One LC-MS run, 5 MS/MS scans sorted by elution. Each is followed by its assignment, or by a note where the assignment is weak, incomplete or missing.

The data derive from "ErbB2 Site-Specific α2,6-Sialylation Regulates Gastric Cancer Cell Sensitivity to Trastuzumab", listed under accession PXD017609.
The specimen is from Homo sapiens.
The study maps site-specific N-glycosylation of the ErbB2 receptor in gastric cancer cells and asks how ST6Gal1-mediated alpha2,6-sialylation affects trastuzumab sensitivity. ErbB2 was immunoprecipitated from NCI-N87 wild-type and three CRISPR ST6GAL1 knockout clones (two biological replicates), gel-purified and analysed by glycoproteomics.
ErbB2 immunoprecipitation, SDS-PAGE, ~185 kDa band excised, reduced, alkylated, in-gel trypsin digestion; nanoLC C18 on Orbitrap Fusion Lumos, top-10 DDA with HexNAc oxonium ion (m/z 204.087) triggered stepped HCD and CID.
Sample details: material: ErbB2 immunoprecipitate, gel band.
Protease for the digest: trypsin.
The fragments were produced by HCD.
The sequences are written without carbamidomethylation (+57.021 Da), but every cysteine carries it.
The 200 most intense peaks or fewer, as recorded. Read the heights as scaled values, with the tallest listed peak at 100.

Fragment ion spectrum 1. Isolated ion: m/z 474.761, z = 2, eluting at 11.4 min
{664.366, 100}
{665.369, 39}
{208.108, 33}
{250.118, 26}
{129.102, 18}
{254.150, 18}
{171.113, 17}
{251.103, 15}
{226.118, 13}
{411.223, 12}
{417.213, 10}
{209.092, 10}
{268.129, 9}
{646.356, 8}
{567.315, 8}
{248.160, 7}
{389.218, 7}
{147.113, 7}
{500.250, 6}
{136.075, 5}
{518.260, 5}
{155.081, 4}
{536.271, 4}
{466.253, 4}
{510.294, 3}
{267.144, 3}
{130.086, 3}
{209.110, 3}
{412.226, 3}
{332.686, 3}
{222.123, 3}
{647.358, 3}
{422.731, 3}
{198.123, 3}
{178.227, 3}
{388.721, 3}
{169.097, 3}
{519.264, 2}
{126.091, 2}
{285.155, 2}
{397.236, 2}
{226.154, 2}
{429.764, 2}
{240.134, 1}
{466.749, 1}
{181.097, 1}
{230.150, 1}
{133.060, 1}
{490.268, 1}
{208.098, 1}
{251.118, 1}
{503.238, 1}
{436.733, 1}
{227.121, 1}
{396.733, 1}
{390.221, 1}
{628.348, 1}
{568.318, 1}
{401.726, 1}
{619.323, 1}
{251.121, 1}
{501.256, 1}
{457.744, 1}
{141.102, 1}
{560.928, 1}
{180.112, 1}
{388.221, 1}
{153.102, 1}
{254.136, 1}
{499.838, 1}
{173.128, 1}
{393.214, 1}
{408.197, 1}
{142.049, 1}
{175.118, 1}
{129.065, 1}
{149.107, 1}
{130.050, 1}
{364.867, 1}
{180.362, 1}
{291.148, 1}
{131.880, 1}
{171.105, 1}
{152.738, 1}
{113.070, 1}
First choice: NK(ac)PGVYTK
ID confidence: leaning, 70%
Alternatives: (ac)-NKPGVYTK (doubtful, 30%)
Positional isomers that this scan does not fully resolve.
Interpreted peaks for the first candidate: immonium K(ac)-NH3 126.09; y1-H2O+ 129.10; y1-NH3+ 130.09; immonium Y 136.08; y1+ 147.11; int PG 155.08; y2-H2O+ 230.15; y2+ 248.16; int PGV 254.15; b2-H2O+ 267.14; b2-NH3+ 268.13; b2+ 285.16; y6++ 332.69; y3-H2O+ 393.21; y3+ 411.22; y3+ isotope 412.23; int PGVY 417.21; precursor-NH3++ 466.25; y4+ 510.29; int PGVYT 518.26; int PGVYT isotope 519.26; y5+ 567.32; y5+ isotope 568.32; y6-H2O+ 646.36; y6-H2O+ isotope 647.36; y6+ 664.37; y6+ isotope 665.37

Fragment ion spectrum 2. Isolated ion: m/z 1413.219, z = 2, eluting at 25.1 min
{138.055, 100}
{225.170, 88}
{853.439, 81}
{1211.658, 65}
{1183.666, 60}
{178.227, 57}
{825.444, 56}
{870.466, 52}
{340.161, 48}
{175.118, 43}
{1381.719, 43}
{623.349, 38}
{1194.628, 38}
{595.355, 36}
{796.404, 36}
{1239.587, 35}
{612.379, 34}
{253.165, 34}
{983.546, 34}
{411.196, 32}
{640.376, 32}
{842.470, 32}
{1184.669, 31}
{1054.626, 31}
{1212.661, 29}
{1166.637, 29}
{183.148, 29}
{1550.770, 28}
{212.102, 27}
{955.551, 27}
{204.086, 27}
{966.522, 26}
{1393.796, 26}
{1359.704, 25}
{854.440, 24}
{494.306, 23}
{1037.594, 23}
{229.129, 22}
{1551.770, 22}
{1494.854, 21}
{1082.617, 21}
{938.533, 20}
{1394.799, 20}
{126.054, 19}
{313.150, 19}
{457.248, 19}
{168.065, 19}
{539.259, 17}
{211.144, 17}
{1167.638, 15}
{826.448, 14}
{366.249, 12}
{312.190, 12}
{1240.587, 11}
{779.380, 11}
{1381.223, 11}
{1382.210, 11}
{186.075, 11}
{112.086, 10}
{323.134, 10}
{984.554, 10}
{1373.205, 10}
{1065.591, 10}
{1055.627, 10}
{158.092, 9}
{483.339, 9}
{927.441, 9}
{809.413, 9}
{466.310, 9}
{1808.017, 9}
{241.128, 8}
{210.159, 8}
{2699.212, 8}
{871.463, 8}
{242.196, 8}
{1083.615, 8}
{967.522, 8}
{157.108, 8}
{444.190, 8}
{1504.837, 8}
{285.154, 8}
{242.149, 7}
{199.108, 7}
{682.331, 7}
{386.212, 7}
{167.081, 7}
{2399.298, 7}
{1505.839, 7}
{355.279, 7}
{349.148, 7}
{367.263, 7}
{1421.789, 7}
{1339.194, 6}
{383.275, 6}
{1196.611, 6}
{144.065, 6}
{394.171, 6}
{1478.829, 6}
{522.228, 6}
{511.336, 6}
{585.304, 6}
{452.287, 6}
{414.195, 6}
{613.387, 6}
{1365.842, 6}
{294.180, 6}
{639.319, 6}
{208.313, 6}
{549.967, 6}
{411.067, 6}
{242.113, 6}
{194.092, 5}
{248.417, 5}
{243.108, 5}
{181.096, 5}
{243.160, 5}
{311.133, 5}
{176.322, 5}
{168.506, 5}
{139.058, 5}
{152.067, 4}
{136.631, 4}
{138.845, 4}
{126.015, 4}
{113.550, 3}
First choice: RLLQETELVEPLTPSGAM(ox)PNQAQMR
ID confidence: leaning, 75%
Alternatives: RLLQETELVEPLTPSGAMPNQAQM(ox)R (doubtful, 10%)
Positional isomers that this scan does not fully resolve.
Source protein: Receptor tyrosine-protein kinase erbB-2 (ERBB2, P04626)
Interpreted peaks for the first candidate: immonium R-NH3 112.09; y1-H2O+ 157.11; y1-NH3+ 158.09; y1+ 175.12; int PSG 242.11; a2+ 242.20; b2-NH3+ 253.17; int PLT-H2O 294.18; int PLT 312.19; int PSGA 313.15; int PNQ 340.16; a3+ 355.28; b3-NH3+ 366.25; b3+ 383.28; int PNQA 411.20; a4+ 483.34; b4-NH3+ 494.31; b4+ 511.34; int PNQAQ 539.26; a5+ 612.38; a5+ isotope 613.39; b5-NH3+ 623.35; b5+ 640.38; a7+ 842.47; b7-NH3+ 853.44; b7-NH3+ isotope 854.44; b7+ 870.47; b7+ isotope 871.46; y8-CH4SO+ 927.44; a8+ 955.55; b8-NH3+ 966.52; b8-NH3+ isotope 967.52; b8+ 983.55; b8+ isotope 984.55; a9+ 1054.63; a9+ isotope 1055.63; b9-NH3+ 1065.59; b9+ 1082.62; b9+ isotope 1083.62; a10+ 1183.67; a10+ isotope 1184.67; b10-NH3+ 1194.63; b22++ 1196.61; b10+ 1211.66; b10+ isotope 1212.66; y12-CH4SO+ 1239.59; y12-CH4SO+ isotope 1240.59; precursor-CH4SO++ 1381.22; a12+ 1393.80; a12+ isotope 1394.80; b12+ 1421.79; b13-H2O+ 1504.84; b13-H2O+ isotope 1505.84; y15-CH4SO+ 1550.77; y15-CH4SO+ isotope 1551.77

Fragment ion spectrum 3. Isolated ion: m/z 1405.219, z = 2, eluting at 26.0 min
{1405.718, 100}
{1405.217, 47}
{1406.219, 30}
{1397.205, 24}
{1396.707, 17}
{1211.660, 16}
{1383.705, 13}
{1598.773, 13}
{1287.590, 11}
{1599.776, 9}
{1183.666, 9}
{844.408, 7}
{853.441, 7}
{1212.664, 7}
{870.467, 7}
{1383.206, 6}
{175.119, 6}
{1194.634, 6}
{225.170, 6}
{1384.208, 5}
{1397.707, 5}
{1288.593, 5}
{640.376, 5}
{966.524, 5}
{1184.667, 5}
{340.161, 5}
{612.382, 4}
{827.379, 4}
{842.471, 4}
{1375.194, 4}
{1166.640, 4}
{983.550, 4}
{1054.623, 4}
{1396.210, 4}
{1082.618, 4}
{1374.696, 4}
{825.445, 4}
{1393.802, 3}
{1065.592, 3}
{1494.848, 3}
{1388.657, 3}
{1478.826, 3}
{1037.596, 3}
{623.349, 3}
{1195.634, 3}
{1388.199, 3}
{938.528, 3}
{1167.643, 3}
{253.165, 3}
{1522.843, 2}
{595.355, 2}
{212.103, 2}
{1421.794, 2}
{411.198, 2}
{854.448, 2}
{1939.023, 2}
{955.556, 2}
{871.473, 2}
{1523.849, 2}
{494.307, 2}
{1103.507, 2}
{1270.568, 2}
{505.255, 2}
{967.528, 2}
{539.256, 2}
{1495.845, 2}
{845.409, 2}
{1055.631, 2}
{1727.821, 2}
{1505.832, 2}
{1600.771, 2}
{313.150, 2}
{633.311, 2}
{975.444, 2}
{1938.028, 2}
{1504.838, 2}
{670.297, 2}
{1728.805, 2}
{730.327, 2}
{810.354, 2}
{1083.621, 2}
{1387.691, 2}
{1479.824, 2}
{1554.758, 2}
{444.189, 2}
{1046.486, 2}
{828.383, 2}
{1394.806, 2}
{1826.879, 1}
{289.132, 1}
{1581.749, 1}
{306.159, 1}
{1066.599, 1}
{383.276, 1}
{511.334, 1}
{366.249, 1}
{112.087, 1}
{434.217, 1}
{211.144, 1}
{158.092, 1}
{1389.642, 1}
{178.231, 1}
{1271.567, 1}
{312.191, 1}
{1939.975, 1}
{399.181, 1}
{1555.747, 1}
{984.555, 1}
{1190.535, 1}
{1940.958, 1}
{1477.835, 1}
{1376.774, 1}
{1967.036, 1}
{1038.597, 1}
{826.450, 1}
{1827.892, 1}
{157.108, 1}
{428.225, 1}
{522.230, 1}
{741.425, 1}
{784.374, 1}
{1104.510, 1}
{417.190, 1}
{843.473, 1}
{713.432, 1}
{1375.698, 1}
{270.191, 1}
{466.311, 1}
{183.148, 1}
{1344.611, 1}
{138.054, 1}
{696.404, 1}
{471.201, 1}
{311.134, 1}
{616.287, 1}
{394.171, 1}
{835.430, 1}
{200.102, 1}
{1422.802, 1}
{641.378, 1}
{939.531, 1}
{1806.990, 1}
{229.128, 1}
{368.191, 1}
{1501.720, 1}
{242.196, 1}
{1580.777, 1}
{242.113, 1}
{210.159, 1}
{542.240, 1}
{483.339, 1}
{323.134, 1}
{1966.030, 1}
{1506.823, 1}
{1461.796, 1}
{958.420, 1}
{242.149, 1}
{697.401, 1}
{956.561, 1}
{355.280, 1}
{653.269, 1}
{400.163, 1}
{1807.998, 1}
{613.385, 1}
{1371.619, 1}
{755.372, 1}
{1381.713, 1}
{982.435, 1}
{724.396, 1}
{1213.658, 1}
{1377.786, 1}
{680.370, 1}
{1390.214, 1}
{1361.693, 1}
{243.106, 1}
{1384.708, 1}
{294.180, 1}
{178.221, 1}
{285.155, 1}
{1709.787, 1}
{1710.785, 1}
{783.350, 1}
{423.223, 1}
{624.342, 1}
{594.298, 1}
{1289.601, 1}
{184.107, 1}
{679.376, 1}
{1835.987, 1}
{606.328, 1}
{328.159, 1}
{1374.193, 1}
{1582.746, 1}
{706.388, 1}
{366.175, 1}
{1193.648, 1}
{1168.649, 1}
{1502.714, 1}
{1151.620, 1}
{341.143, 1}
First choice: RLLQETELVEPLTPSGAMPNQAQMR
ID confidence: confident, 99%
Theoretical neutral mass: 2808.4262 Da
Source protein: Receptor tyrosine-protein kinase erbB-2 (ERBB2, P04626)
Interpreted peaks: immonium R-NH3 112.09; y1-H2O+ 157.11; y1-NH3+ 158.09; y1+ 175.12; int PL-CO 183.15; int PN-CO 184.11; int QA 200.10; int PL 211.14; int PN 212.10; int PSG 242.11; int LQ 242.15; a2+ 242.20; int NQ 243.11; b2-NH3+ 253.17; b2+ 270.19; y2-NH3+ 289.13; int PLT-H2O 294.18; y2+ 306.16; int PLT 312.19; int PSGA 313.15; int QAQ 328.16; int PNQ 340.16; a3+ 355.28; b3-NH3+ 366.25; b3+ 383.28; int PNQA 411.20; y3-NH3+ 417.19; y3+ 434.22; int PSGAM 444.19; int MPNQ 471.20; a4+ 483.34; b4-NH3+ 494.31; y4+ 505.26; b4+ 511.33; int PNQAQ 539.26; a5+ 612.38; a5+ isotope 613.39; y5-NH3+ 616.29; b5-NH3+ 623.35; y5+ 633.31; b5+ 640.38; b5+ isotope 641.38; int PNQAQM 670.30; a6+ 713.43; b6-NH3+ 724.40; y6-NH3+ 730.33; b6+ 741.43; y7-NH3+ 827.38; y7-NH3+ isotope 828.38; a7+ 842.47; a7+ isotope 843.47; y7+ 844.41; y7+ isotope 845.41; b7-NH3+ 853.44; b7-NH3+ isotope 854.45; b7+ 870.47; b7+ isotope 871.47; a8+ 955.56; a8+ isotope 956.56; y8-NH3+ 958.42; b8-NH3+ 966.52; b8-NH3+ isotope 967.53; y8+ 975.44; b8+ 983.55; b8+ isotope 984.56; y9+ 1046.49; a9+ 1054.62; a9+ isotope 1055.63; b9-NH3+ 1065.59; b9-NH3+ isotope 1066.60; b9+ 1082.62; b9+ isotope 1083.62; y10+ 1103.51; y10+ isotope 1104.51; a10+ 1183.67; a10+ isotope 1184.67; y11+ 1190.54; b10-H2O+ 1193.65; b10-NH3+ 1194.63; b10-NH3+ isotope 1195.63; b10+ 1211.66; b10+ isotope 1212.66; b10+ 2nd isotope 1213.66; y12-NH3+ 1270.57; y12-NH3+ isotope 1271.57; y12+ 1287.59; y12+ isotope 1288.59; y12+ 2nd isotope 1289.60; y13-NH3+ 1371.62; a12+ 1393.80; a12+ isotope 1394.81; precursor-H2O++ 1396.21; precursor-NH3++ 1396.71; precursor-NH3++ isotope 1397.21; precursor-NH3++ 2nd isotope 1397.71; precursor++ 1405.22; precursor++ isotope 1405.72; precursor++ 2nd isotope 1406.22; b12+ 1421.79; b12+ isotope 1422.80; a13+ 1494.85; a13+ isotope 1495.85; y14+ 1501.72; y14+ isotope 1502.71; b13-H2O+ 1504.84; b13-H2O+ isotope 1505.83; b13-H2O+ 2nd isotope 1506.82; b13+ 1522.84; b13+ isotope 1523.85; y15-H2O+ 1580.78; y15-NH3+ 1581.75; y15-NH3+ isotope 1582.75; y15+ 1598.77; y15+ isotope 1599.78; y15+ 2nd isotope 1600.77; y16+ 1727.82; y17+ 1826.88; y17+ isotope 1827.89; a18+ 1938.03; a18+ isotope 1939.02; y18+ 1939.98; b18+ 1966.03; b18+ isotope 1967.04

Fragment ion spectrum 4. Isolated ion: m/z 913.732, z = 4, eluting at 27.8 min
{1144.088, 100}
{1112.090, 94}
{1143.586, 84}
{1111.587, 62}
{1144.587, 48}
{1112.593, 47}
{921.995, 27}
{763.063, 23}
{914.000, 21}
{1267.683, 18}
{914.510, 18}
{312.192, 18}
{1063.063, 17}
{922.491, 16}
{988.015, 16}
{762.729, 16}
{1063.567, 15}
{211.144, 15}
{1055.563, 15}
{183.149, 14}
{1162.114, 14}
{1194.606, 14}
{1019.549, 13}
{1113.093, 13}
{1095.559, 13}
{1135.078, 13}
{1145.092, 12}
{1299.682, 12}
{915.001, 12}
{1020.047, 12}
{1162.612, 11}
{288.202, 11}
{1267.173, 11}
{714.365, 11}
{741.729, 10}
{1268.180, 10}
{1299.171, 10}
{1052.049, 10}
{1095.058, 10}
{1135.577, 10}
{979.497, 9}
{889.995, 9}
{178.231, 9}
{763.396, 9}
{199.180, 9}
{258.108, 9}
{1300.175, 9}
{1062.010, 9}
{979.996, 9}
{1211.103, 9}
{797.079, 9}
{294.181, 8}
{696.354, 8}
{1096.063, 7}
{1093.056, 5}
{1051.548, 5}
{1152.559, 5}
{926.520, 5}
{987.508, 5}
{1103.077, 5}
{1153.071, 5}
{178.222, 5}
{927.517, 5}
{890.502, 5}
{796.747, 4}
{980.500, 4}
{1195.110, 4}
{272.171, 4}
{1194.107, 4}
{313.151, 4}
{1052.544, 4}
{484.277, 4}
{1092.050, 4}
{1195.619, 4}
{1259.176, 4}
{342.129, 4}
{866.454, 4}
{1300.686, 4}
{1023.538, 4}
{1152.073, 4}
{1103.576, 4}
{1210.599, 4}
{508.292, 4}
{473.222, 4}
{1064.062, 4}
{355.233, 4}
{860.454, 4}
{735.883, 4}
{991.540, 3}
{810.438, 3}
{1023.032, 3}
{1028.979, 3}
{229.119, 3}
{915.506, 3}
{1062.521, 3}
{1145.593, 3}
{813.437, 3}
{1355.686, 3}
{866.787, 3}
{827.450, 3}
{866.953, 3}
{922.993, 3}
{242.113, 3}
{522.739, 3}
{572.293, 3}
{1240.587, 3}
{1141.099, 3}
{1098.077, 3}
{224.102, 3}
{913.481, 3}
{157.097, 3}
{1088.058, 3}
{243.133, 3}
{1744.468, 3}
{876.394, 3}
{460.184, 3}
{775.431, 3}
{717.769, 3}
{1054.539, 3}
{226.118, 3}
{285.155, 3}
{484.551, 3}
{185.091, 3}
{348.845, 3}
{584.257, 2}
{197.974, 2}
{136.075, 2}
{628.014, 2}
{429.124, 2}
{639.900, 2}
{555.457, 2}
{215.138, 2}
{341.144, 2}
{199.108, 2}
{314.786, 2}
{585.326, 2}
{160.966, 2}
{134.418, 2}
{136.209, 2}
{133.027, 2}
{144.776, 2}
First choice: LLQETELVEPLTPSGAMPNQAQM(ox)RILKETELR
ID confidence: confident, 98%
Theoretical neutral mass: 3650.9012 Da
Source protein: Receptor tyrosine-protein kinase erbB-2 (ERBB2, P04626)
Interpreted peaks: a2+ 199.18; int PSG-H2O 224.10; int PSG 242.11; y2+ 288.20; int PLT-H2O 294.18; int PLT 312.19; int PSGA 313.15; b3+ 355.23; int ETEL 473.22; b4+ 484.28; b5+ 585.33; b6-H2O+ 696.35; b6+ 714.37; y20+++ 762.73; y20+++ isotope 763.06; y20+++ 2nd isotope 763.40; y6+ 775.43; b7+ 827.45; y23+++ 866.45; y23+++ isotope 866.79; y15-CH4SO++ 890.00; y15-CH4SO++ isotope 890.50; y15++ 922.00; y15++ isotope 922.49; y15++ 2nd isotope 922.99; b8+ 926.52; b8+ isotope 927.52; y16++ 987.51; y18-CH4SO++ 1019.55; y18-CH4SO++ isotope 1020.05; y17++ 1023.03; y17++ isotope 1023.54; y18++ 1051.55; y18++ isotope 1052.05; y18++ 2nd isotope 1052.54; b9+ 1055.56; y19-CH4SO++ 1063.06; y19-CH4SO++ isotope 1063.57; y19-CH4SO++ 2nd isotope 1064.06; y19++ 1095.06; y19++ isotope 1095.56; y19++ 2nd isotope 1096.06; y20-CH4SO++ 1111.59; y20-CH4SO++ isotope 1112.09; y20-CH4SO++ 2nd isotope 1112.59; y20-CH4SO++ 3rd isotope 1113.09; y20-NH3++ 1135.08; y20-NH3++ isotope 1135.58; y20++ 1143.59; y20++ isotope 1144.09; y20++ 2nd isotope 1144.59; y20++ 3rd isotope 1145.09; y21-CH4SO++ 1162.11; y21-CH4SO++ isotope 1162.61; y21++ 1194.11; y23-CH4SO++ 1267.17; y23-CH4SO++ isotope 1267.68; y23-CH4SO++ 2nd isotope 1268.18; y23++ 1299.17; y23++ isotope 1299.68; y23++ 2nd isotope 1300.18; y23++ 3rd isotope 1300.69

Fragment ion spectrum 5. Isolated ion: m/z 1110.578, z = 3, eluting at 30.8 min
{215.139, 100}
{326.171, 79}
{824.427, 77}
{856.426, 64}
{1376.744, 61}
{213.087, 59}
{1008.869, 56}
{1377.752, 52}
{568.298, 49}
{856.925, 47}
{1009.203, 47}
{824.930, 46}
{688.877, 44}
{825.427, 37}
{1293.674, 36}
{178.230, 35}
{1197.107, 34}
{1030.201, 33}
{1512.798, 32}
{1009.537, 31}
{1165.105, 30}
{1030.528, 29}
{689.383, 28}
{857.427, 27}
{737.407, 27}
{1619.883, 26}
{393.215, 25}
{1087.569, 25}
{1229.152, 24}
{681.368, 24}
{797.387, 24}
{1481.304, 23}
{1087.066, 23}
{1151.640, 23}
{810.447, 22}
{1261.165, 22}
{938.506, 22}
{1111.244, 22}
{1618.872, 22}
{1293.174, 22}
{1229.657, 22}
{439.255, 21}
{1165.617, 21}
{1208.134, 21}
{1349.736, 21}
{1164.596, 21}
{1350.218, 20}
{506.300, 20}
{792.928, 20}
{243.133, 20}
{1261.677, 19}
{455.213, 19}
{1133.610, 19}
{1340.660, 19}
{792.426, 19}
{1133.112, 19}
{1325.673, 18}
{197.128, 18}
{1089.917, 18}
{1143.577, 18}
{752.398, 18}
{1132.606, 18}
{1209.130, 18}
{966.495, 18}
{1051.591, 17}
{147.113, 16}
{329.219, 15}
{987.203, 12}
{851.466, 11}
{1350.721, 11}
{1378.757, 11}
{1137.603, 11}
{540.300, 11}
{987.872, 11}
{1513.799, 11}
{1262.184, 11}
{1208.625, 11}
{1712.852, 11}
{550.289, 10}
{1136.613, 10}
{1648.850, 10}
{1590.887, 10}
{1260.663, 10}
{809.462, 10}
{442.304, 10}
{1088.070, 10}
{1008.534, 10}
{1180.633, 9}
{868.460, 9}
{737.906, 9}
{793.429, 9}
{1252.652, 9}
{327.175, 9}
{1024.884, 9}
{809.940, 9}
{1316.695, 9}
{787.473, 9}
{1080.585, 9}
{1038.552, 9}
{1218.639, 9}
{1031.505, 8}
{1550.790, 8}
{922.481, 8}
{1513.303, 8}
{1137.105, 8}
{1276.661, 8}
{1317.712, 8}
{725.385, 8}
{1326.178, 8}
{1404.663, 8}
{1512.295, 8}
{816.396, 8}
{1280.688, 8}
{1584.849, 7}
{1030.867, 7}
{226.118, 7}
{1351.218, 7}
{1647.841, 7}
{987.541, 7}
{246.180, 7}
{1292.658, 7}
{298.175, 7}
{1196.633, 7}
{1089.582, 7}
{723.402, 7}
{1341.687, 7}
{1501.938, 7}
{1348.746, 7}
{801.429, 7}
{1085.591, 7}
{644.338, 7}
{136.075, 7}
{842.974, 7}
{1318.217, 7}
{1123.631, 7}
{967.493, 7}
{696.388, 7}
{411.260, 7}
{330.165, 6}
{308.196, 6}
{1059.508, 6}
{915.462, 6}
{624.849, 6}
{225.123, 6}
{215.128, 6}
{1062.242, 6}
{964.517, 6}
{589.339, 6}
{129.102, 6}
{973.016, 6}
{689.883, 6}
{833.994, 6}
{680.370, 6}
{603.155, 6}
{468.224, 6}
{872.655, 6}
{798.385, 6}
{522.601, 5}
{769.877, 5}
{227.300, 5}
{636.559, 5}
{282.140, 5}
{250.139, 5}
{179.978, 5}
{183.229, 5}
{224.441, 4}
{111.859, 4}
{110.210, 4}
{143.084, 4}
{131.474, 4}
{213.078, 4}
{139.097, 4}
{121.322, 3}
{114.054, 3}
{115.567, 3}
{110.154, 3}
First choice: EIPDLLEKGERLPQPPICTIDVYM(ox)IM(ox)VK
ID confidence: confident, 99%
Theoretical neutral mass: 3328.7121 Da
Source protein: Receptor tyrosine-protein kinase erbB-2 (ERBB2, P04626)
Interpreted peaks: y1-H2O+ 129.10; immonium Y 136.08; y1+ 147.11; a2+ 215.14; b2-H2O+ 225.12; b2+ 243.13; y2+ 246.18; int PPI 308.20; int IPD 326.17; int IPD isotope 327.18; y3-CH4SO+ 329.22; int TID 330.17; y3+ 393.22; int IPDL 439.26; y4-CH4SO+ 442.30; b4+ 455.21; int PPIC 468.22; y4+ 506.30; a5+ 540.30; b5-H2O+ 550.29; b5+ 568.30; y5-CH4SO+ 589.34; b12-NH3++ 688.88; b12-NH3++ isotope 689.38; b12-NH3++ 2nd isotope 689.88; int PDLLEK 696.39; b13-NH3++ 737.41; b13-NH3++ isotope 737.91; y6-CH4SO+ 752.40; b14-NH3++ 801.43; b14++ 809.94; y6+ 816.40; y14-CH4SO++ 824.43; y14-CH4SO++ isotope 824.93; y14-CH4SO++ 2nd isotope 825.43; y7-CH4SO+ 851.47; y14++ 856.43; y14++ isotope 856.93; y14++ 2nd isotope 857.43; y7+ 915.46; b8+ 938.51; y8-CH4SO+ 966.50; y8-CH4SO+ isotope 967.49; y9+ 1143.58; y10-CH4SO+ 1180.63; b21++ 1208.13; y21++ 1260.66; y21++ isotope 1261.17; y21++ 2nd isotope 1261.68; y21++ 3rd isotope 1262.18; b11+ 1280.69; y11-CH4SO+ 1340.66; b12-NH3+ 1376.74; b12-NH3+ isotope 1377.75; b12-NH3+ 2nd isotope 1378.76; y11+ 1404.66; y13-CH4SO+ 1550.79; a14+ 1590.89; b14+ 1618.87; b14+ isotope 1619.88; y14-CH4SO+ 1647.84; y14-CH4SO+ isotope 1648.85